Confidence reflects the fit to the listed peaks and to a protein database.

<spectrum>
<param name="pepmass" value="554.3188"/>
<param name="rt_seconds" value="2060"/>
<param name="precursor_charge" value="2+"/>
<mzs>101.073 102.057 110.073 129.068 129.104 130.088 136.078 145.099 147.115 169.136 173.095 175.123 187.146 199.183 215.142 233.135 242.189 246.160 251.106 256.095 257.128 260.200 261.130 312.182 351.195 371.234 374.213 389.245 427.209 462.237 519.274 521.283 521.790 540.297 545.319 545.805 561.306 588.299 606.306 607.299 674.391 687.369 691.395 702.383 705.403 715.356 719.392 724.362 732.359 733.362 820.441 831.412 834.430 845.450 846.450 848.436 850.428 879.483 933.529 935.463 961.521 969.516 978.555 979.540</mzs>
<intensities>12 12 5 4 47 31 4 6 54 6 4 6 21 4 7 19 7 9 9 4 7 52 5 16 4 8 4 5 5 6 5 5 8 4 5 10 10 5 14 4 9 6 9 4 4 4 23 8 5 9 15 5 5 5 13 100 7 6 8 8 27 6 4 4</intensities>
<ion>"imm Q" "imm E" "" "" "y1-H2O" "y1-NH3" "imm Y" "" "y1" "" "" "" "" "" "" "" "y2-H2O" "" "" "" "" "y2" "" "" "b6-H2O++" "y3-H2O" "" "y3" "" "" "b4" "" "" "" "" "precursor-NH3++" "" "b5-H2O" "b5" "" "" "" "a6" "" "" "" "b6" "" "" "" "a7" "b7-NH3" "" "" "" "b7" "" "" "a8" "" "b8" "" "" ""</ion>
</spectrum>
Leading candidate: RYQASIELK
Match confidence: 99%
Close rivals: -
Calculated mass: 1106.6084 Da
Precursor error: +13.2 ppm
Backbone bonds with an ion: 5 of 8
Stretches of unproven order: R1-A4

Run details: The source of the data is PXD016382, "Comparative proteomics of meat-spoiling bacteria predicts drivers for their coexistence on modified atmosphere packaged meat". Sample conditions: material: bacterial cells; medium: meat simulation medium; time: exponential growth phase. Enzymatic digestion was performed using trypsin. Instrument: Q Exactive HF-X, HCD.